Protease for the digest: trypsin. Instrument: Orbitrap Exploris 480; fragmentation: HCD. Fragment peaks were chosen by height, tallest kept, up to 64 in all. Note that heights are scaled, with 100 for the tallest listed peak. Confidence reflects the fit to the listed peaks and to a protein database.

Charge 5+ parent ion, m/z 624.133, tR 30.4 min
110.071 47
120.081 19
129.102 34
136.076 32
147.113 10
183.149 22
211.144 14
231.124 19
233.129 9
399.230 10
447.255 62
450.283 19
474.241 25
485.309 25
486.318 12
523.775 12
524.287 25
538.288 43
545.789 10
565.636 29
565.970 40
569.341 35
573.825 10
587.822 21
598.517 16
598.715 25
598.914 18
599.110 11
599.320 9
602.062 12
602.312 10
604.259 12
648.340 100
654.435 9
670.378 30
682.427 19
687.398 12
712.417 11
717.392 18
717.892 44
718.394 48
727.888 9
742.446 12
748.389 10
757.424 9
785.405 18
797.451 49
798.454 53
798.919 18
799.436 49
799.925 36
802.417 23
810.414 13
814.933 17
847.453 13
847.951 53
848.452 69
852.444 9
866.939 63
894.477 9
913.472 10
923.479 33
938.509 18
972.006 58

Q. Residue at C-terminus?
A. R, that is, arginine.

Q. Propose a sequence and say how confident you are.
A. KHLGYLPEHVPLYDDQRVTEYLKFR
Estimated probability: 0.99
Lower-ranked matches: n/a

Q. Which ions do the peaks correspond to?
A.
- 450.283: y3
- 670.378: y10^2
- 447.255: y10^3
- 727.888: y11^2
- 785.405: y12^2
- 866.939: y13^2
- 923.479: y14^2
- 972.006: y15^2
- 648.340: y15^3
- 802.417: y19^3
- 913.472: y22^3
- 598.517: y24^5
- 712.417: b6
- 938.509: b8
- 538.288: b9^2
- 587.822: b10^2
- 604.259: int PLYDD
- 110.071: imm. H
- 120.081: imm. F
- 136.076: imm. Y
- 598.715: y24^5 M+1
- 598.914: y24^5 M+2
- 599.110: y24^5 M+3
Likely also present: IRELGIDPYGARFDVTTTPAGLK (4+), giving y1 147.113, y5 485.309, b5 569.341, b6 682.427, b7 797.451